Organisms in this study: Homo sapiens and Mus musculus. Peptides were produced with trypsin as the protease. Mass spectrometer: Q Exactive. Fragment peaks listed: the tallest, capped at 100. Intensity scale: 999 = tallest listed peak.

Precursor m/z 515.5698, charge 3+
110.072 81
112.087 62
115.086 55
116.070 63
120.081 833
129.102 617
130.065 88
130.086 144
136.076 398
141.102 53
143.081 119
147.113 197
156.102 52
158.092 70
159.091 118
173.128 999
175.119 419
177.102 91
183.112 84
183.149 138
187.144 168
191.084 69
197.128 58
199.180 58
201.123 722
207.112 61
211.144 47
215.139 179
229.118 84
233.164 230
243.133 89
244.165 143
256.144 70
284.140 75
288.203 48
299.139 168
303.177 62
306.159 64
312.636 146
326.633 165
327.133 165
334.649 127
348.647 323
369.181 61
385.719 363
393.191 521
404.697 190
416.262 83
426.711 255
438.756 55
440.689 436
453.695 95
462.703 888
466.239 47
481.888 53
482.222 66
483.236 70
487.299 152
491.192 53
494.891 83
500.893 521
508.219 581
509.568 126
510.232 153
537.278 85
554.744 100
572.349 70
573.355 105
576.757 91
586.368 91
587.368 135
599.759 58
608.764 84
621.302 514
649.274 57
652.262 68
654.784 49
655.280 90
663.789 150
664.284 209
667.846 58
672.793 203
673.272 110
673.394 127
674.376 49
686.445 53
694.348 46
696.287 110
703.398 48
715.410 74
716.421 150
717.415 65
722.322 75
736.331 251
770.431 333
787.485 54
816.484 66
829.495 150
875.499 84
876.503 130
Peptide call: TVQSLEIDLDSMR with a calcium ion in place of two protons (+37.947 Da); the site is not settled 90%
Source protein: Keratin, type I cytoskeletal 18 (KRT18, P05783) | Position in protein: 302-314 | Precursor neutral mass: 1543.688 Da
Peaks accounted for:
- 173.13: a2
- 201.12: b2
- 508.22: y4
- 393.19: y3
- 621.30: y5
- 175.12: y1
- 736.33: y6
- 664.28: y11-17(2+)
- 672.79: y11(2+)
- 663.79: y11-18(2+)
- 509.57: precursor-18(3+)
- 696.29: b6
- 183.11: b2-18
- 608.76: y10(2+)
- 722.32: y12(2+)
- 158.09: y1-17
- 482.22: y12(3+) isotope
- 306.16: y2
- 112.09: Imm-R-17
- 599.76: y10-18(2+)
- 491.19: y4-17
- 481.89: y12(3+)